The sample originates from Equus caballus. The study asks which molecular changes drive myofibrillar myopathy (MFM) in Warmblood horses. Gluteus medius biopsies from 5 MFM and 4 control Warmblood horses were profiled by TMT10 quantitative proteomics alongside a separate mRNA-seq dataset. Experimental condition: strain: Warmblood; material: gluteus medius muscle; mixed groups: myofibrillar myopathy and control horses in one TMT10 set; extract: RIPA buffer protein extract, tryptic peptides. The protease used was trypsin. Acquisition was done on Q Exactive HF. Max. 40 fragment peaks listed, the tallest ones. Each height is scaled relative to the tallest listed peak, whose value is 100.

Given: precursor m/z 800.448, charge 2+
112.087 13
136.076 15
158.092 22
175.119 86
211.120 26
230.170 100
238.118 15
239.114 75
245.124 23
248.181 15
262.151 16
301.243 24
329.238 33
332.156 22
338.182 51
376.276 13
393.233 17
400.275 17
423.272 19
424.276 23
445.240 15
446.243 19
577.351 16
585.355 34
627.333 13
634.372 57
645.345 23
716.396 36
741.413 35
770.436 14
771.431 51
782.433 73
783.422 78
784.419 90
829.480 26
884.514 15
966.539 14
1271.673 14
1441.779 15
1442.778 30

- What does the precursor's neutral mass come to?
  1598.881 Da, obtained as 2 × (m/z − 1.00728).

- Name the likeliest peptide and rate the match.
  [+229.1629]-VAGQMLHGGGSK[+229.1629]
Match probability: 99%

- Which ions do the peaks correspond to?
  * 230.170 = tag ion
* 301.243 = a1+
* 329.238 = b1+
* 376.276 = y1+
* 400.275 = b2+
* 577.351 = y4+
* 585.355 = b4+
* 627.333 = y11-H2O++
* 634.372 = y5+
* 716.396 = b5+
* 771.431 = y6+
* 829.480 = b6+
* 884.514 = y7+
* 966.539 = b7+
* 1271.673 = y11+